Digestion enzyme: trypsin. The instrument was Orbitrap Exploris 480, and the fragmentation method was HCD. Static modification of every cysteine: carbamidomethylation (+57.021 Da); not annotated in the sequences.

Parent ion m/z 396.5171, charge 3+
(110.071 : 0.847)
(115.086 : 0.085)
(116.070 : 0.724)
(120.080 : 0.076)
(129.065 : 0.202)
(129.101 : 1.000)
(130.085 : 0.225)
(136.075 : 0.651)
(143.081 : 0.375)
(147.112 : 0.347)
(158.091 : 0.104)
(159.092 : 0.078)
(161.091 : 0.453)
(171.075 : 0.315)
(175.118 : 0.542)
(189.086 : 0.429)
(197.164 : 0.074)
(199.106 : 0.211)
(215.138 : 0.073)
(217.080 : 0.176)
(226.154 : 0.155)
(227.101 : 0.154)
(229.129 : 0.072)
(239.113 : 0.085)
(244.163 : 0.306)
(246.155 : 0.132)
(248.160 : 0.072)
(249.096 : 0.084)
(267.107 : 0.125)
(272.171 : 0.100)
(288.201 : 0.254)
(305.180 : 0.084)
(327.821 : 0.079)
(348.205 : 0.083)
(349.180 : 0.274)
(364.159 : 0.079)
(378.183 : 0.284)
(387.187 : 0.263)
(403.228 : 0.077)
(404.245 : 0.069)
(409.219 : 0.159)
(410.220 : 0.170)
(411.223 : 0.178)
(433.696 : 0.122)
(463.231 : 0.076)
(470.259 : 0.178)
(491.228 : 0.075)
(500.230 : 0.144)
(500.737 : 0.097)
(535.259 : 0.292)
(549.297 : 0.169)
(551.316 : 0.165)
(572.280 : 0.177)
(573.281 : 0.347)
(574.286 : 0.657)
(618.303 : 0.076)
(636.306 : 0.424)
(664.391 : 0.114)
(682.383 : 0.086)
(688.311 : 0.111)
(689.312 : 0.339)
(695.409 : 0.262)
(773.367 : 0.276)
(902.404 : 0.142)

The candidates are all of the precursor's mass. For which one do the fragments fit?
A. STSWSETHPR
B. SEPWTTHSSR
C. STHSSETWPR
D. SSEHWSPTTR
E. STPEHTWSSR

STPEHTWSSR, labeled E.

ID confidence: high
Annotation: 110.071 -> imm. H, 175.118 -> y1, 161.091 -> a2, 189.086 -> b2, 636.306 -> y5, 171.075 -> b2-H2O, 535.259 -> y4, 378.183 -> y6-H2O++, 773.367 -> y6, 349.180 -> y3, 387.187 -> y6++, 500.230 -> y8++, 902.404 -> y7, 158.091 -> y1-NH3, 364.159 -> int(PEH), 159.092 -> imm. W, 491.228 -> y8-H2O++